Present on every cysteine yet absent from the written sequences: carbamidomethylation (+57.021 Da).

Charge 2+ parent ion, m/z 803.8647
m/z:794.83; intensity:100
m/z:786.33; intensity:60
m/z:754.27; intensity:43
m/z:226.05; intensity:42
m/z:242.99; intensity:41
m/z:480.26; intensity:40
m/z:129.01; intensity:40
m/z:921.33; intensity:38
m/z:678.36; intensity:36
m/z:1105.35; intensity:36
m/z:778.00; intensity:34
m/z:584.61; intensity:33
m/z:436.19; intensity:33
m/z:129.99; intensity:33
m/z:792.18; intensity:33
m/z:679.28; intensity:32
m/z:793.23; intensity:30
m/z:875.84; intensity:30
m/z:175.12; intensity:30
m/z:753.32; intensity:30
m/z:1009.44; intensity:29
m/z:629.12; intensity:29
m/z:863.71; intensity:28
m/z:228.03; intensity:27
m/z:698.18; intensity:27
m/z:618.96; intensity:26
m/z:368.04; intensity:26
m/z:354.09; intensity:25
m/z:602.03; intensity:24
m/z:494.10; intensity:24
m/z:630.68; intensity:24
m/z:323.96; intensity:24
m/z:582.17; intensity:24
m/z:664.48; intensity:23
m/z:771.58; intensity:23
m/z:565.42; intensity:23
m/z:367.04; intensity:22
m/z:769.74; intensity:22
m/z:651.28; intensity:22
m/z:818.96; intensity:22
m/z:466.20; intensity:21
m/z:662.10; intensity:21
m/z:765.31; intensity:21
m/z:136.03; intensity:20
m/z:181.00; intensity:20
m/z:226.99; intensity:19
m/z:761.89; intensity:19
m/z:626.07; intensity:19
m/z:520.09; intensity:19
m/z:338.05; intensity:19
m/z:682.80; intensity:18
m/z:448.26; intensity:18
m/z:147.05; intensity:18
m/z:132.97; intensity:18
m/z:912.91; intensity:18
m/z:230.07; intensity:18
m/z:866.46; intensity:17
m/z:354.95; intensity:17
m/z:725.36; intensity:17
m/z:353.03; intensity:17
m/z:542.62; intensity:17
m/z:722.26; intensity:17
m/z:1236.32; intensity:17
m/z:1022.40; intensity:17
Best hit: QNQNNSELNENFR
How sure: confident, 99%
Close rivals: none
Mods: none
Formula: C64H99N23O26
Error: +1.0 ppm
Explained intensity: 27%
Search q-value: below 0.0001
Organism: Drosophila melanogaster
Neutral mass: 1605.715 Da
Order not fixed by the main ion series: Q1-N2, N4-S6, L8-N9, N11-F12
Explained peaks:
m/z:794.83; intensity:100; ion:precursor-H2O(2+)
m/z:786.33; intensity:60; ion:?
m/z:754.27; intensity:43; ion:?
m/z:226.05; intensity:42; ion:b2-NH3
m/z:242.99; intensity:41; ion:b2
m/z:480.26; intensity:40; ion:?
m/z:129.01; intensity:40; ion:?
m/z:921.33; intensity:38; ion:y7
m/z:678.36; intensity:36; ion:?
m/z:1105.35; intensity:36; ion:?
m/z:778.00; intensity:34; ion:?
m/z:584.61; intensity:33; ion:?
m/z:436.19; intensity:33; ion:y3
m/z:129.99; intensity:33; ion:?
m/z:792.18; intensity:33; ion:y6
m/z:679.28; intensity:32; ion:?
m/z:793.23; intensity:30; ion:?
m/z:875.84; intensity:30; ion:?
m/z:175.12; intensity:30; ion:y1
m/z:753.32; intensity:30; ion:?
m/z:1009.44; intensity:29; ion:?
m/z:629.12; intensity:29; ion:?
m/z:863.71; intensity:28; ion:?
m/z:228.03; intensity:27; ion:?
m/z:698.18; intensity:27; ion:?
m/z:618.96; intensity:26; ion:y10(2+)
m/z:368.04; intensity:26; ion:?
m/z:354.09; intensity:25; ion:b3-NH3
m/z:602.03; intensity:24; ion:?
m/z:494.10; intensity:24; ion:?
m/z:630.68; intensity:24; ion:?
m/z:323.96; intensity:24; ion:?
m/z:582.17; intensity:24; ion:b5-NH3
m/z:664.48; intensity:23; ion:?
m/z:771.58; intensity:23; ion:?
m/z:565.42; intensity:23; ion:y4
m/z:367.04; intensity:22; ion:?
m/z:769.74; intensity:22; ion:?
m/z:651.28; intensity:22; ion:?
m/z:818.96; intensity:22; ion:?
m/z:466.20; intensity:21; ion:?
m/z:662.10; intensity:21; ion:?
m/z:765.31; intensity:21; ion:?
m/z:136.03; intensity:20; ion:?
m/z:181.00; intensity:20; ion:?
m/z:226.99; intensity:19; ion:?
m/z:761.89; intensity:19; ion:?
m/z:626.07; intensity:19; ion:?
m/z:520.09; intensity:19; ion:?
m/z:338.05; intensity:19; ion:?
m/z:682.80; intensity:18; ion:y11(2+)
m/z:448.26; intensity:18; ion:?
m/z:147.05; intensity:18; ion:?
m/z:132.97; intensity:18; ion:?
m/z:912.91; intensity:18; ion:?
m/z:230.07; intensity:18; ion:?
m/z:866.46; intensity:17; ion:?
m/z:354.95; intensity:17; ion:?
m/z:725.36; intensity:17; ion:?
m/z:353.03; intensity:17; ion:b3-H2O
m/z:542.62; intensity:17; ion:?
m/z:722.26; intensity:17; ion:?
m/z:1236.32; intensity:17; ion:y10
m/z:1022.40; intensity:17; ion:?

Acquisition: The study covers Drosophila melanogaster and Homo sapiens. The sample: strain: S2. The peptides come from proteins digested with trypsin. Mass spectrometer: Orbitrap Fusion. Fragment masses are of low resolution, good to about 0.5 m/z.